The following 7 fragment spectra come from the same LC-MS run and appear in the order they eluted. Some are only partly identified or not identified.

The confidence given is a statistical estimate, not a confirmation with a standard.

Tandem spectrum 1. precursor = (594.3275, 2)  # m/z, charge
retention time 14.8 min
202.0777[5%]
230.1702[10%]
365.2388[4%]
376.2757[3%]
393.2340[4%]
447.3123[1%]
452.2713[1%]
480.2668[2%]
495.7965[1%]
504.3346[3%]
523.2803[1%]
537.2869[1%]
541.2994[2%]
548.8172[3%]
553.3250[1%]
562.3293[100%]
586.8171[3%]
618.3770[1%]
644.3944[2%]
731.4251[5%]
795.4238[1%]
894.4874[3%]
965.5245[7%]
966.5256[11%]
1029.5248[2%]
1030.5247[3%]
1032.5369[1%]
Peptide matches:
* [TMT6plex]-YSGM[Oxidation]GAK[TMT6plex], probability 90%
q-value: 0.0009
Assignments:
intact tag	230.1702
a1	365.2388
y1	376.2757
b1	393.2340
y2	447.3123
a2	452.2713
b2	480.2668
y3	504.3346
b3	537.2869
prec-CH4SO²⁺	562.3293
y5-CH4SO	644.3944
y6-CH4SO	731.4251
y6	795.4238

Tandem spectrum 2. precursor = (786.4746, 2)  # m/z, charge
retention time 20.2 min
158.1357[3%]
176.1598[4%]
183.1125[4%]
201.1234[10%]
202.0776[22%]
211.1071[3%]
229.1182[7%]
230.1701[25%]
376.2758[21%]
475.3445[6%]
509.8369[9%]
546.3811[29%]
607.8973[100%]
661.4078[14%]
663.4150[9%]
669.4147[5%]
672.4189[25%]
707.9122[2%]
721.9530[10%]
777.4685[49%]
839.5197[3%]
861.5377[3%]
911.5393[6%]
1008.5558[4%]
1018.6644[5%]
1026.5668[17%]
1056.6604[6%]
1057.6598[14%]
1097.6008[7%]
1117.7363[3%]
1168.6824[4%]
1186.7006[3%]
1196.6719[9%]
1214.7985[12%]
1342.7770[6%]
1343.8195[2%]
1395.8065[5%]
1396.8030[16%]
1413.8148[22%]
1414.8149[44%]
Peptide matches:
* EVEPVK[TMT6plex]DAVK[TMT6plex], probability 99%
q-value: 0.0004
Assignments:
a2	201.1234
b2-H2O	211.1071
b2	229.1182
intact tag	230.1701
y1	376.2758
y2	475.3445
y5²⁺	509.8369
y3	546.3811
y7²⁺	607.8973
y4	661.4078
y8-H2O²⁺	663.4150
int. PVK[TMT6plex]D	669.4147
y8²⁺	672.4189
y9²⁺	721.9530
prec-H2O²⁺	777.4685
int. PVK[TMT6plex]DAV	839.5197
b6	911.5393
b7-H2O	1008.5558
y5	1018.6644
b7	1026.5668
b8	1097.6008
y6	1117.7363
a9	1168.6824
b9	1196.6719
y8	1343.8195

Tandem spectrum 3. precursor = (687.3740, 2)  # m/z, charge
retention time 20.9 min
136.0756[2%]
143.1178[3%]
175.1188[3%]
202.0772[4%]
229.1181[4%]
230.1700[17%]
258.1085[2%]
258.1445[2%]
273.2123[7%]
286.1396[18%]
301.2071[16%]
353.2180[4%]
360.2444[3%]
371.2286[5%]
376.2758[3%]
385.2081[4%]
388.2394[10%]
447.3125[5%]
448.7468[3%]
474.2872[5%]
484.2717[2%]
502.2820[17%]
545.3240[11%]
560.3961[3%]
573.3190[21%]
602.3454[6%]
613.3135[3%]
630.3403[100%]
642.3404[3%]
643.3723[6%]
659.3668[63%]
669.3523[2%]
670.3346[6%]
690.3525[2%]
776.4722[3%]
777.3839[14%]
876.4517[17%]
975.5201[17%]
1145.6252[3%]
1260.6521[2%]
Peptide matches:
* IDGIVVSNTSVNR, probability 99%
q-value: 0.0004
Assignments:
y1	175.1188
b2	229.1181
a3	258.1445
b3	286.1396
int. DGIV	385.2081
y11²⁺	573.3190
y6	690.3525
y7	777.3839
y8	876.4517
y9	975.5201
y11	1145.6252
y12	1260.6521

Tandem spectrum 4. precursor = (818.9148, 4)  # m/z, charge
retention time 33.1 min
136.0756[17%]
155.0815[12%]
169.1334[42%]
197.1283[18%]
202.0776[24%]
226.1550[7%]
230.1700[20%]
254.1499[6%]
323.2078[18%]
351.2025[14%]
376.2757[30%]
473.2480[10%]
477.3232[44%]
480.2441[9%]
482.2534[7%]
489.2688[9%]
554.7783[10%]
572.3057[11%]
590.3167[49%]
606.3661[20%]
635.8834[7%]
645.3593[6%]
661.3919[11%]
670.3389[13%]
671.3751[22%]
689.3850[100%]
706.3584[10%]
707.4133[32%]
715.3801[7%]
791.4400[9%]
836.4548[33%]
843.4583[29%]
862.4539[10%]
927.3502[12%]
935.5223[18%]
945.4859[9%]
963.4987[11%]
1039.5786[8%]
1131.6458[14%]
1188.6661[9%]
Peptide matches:
* [TMT6plex]-C[Carbamidomethyl]VTVPGPVEN[Deamidated]N[Deamidated]GC[Carbamidomethyl]PVATTGPVVETETK[TMT6plex], probability 85%
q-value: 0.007
Assignments:
int. PG	155.0815
int. VP-CO	169.1334
int. VP	197.1283
intact tag	230.1700
int. VPG	254.1499
int. VPGP	351.2025
y1	376.2757
y2	477.3232
int. PGPVE	480.2441
b2	489.2688
b3-H2O	572.3057
b3	590.3167
y3	606.3661
y10²⁺	645.3593
a4	661.3919
b4-H2O	671.3751
b4	689.3850
y4	707.4133
y5	836.4548
b6	843.4583
y6	935.5223
b8	1039.5786
y8	1131.6458
y9	1188.6661

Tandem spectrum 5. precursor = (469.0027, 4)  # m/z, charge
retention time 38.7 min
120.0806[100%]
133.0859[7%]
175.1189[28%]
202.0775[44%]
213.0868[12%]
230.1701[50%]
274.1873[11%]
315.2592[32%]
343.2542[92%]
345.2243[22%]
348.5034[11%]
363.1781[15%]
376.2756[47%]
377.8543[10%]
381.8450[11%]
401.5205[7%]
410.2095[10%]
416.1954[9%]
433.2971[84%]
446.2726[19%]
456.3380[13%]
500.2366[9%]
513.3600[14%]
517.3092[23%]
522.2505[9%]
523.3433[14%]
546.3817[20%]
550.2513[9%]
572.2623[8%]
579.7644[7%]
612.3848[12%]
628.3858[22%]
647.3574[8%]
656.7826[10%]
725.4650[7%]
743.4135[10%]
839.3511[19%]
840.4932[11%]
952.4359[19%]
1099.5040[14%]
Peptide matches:
* NDELTHEIFVELGK[TMT6plex], probability 90%
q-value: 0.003
Assignments:
Imm-F	120.0806
intact tag	230.1701
y1	376.2756
y2	433.2971
y3	546.3817
b9²⁺	550.2513
b7	839.3511
b8	952.4359
b9	1099.5040

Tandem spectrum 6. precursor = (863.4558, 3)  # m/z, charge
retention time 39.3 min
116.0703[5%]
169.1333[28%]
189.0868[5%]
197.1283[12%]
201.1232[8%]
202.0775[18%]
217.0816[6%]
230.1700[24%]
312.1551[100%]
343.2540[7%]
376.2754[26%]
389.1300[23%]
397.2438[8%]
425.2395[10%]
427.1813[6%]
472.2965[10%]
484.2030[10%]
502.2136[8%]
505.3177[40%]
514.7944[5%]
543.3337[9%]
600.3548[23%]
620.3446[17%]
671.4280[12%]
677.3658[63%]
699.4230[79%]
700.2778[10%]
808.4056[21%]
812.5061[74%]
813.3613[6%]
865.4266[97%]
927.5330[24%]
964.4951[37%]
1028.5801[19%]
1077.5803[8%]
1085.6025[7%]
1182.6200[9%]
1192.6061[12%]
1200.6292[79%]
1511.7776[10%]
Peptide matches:
* [TMT6plex]-IEAGVIN[Deamidated]TGDPVDIVGMGDEK[TMT6plex], probability 99%
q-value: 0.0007
Assignments:
int. PV-CO	169.1333
int. N[Deamidated]T-CO	189.0868
int. PV	197.1283
int. N[Deamidated]T	217.0816
intact tag	230.1700
int. DPV	312.1551
b1	343.2540
y1	376.2754
int. N[Deamidated]TGD	389.1300
int. PVDI	425.2395
int. DPVD	427.1813
b2	472.2965
y2	505.3177
b3	543.3337
b4	600.3548
y3	620.3446
a5	671.4280
y4	677.3658
b5	699.4230
y5	808.4056
b6	812.5061
y6	865.4266
b7	927.5330
y7	964.4951
b8	1028.5801
y8	1077.5803
b9	1085.6025
b10-H2O	1182.6200
y9	1192.6061
b10	1200.6292
b13	1511.7776

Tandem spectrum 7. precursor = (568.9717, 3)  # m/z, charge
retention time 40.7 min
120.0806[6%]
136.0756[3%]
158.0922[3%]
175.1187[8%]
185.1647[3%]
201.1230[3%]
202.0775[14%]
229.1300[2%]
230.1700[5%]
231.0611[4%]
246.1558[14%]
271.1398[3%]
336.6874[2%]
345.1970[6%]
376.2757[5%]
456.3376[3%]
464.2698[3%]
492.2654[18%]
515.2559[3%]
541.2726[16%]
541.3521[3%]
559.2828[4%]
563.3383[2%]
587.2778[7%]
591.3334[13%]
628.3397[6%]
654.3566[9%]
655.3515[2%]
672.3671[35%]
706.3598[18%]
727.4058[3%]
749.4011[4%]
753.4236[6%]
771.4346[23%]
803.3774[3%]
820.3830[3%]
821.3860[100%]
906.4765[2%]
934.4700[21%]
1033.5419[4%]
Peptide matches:
* [TMT6plex]-DFVDDIVLTT[Dehydrated]EAR, probability 40%
* [TMT6plex]-DFVDDIVLT[Dehydrated]TEAR, probability 35%
* [TMT6plex]-DFVDDIVLTTE[Dehydrated]AR, probability 15%
Assignments (best match):
Imm-F	120.0806
y1-NH3	158.0922
y1	175.1187
y2-NH3	229.1300
intact tag	230.1700
int. DD	231.0611
y2	246.1558
y5-H2O²⁺	271.1398
y6²⁺	336.6874
b1	345.1970
a2	464.2698
b2	492.2654
y5-H2O	541.2726
y5	559.2828
a3	563.3383
b3	591.3334
y6-H2O	654.3566
y6	672.3671
b4	706.3598
y7-H2O	753.4236
y7	771.4346
b5-H2O	803.3774
b5	821.3860
a6	906.4765
b6	934.4700
b7	1033.5419

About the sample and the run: Sample organism: Chryseobacterium sp. P567. The sample: strain: WX1; material: cells; time: 24 h; medium: doxycycline degradation medium. The proteins had been digested by trypsin. Mass spectrometer Orbitrap Exploris 480, fragmentation HCD.